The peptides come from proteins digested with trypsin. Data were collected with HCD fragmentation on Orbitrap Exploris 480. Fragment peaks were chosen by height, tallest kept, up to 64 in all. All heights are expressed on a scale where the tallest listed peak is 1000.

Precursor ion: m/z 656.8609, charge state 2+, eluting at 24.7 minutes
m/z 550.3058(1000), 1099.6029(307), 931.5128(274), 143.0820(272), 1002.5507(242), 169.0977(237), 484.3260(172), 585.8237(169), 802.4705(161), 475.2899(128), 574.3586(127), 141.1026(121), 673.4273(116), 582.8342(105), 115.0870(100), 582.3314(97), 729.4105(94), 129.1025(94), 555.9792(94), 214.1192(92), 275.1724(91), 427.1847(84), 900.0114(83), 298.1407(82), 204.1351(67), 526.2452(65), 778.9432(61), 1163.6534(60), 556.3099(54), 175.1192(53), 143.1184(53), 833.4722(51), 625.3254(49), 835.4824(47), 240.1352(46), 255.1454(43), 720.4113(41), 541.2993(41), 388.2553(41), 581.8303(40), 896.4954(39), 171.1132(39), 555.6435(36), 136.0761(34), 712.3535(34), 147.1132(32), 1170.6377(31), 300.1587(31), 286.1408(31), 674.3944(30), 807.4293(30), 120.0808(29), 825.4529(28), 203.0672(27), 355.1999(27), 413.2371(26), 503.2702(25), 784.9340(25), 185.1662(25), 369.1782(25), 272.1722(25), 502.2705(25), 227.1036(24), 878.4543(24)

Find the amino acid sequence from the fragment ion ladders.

Neutral mass 1311.707 Da (precursor m/z 656.8609, 2+).

In the y series, reading runs from the C-terminus and begins at water plus a proton (19.018):
y1 147.1132: +128.0954 = K
y2 204.1351: +57.0219 = G
y3 275.1724: +71.0373 = A
y4 388.2553: +113.0829 = L/I
y5 475.2899: +87.0346 = S
y6 574.3586: +99.0687 = V
y7 673.4273: +99.0687 = V
y8 802.4705: +129.0432 = E
y9 931.5128: +129.0423 = E
y10 1002.5507: +71.0379 = A
y11 1099.6029: +97.0522 = P
y12 1170.6377: +71.0348 = A
Beyond the last y ion, up to the whole peptide (MH+): 142.08 = possibly A + A

b ions: N-terminus first, starting mass one proton (1.007):
b2 143.0820: +142.0747 = possibly A + A
b3 214.1192: +71.0372 = A

Reading, N- to C-terminus: <142.0747>APAEEVVSLAGK (unresolved stretches are given as masses). L stands for leucine or isoleucine, which have the same mass.

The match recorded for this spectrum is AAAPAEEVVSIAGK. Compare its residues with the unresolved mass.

AA accounts for the 142.0747 gap (calc. 142.074).
Peptide mass: 1311.703 Da (calculated).

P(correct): 99%
Ions assigned: 115.09 [a2]; 129.10 [y1-H2O]; 141.10 [int AP-CO]; 143.08 [b2]; 147.11 [y1]; 169.10 [int AP]; 204.14 [y2]; 214.12 [b3]; 240.14 [int AAP]; 275.17 [y3]; 298.14 [int PAE]; 369.18 [int APAE]; 388.26 [y4]; 427.18 [int PAEE]; 475.29 [y5]; 541.30 [y11-H2O++]; 550.31 [y11++]; 574.36 [y6]; 585.82 [y12++]; 625.33 [int PAEEVV]; 673.43 [y7]; 802.47 [y8]; 931.51 [y9]; 1002.55 [y10]; 1099.60 [y11]; 1170.64 [y12]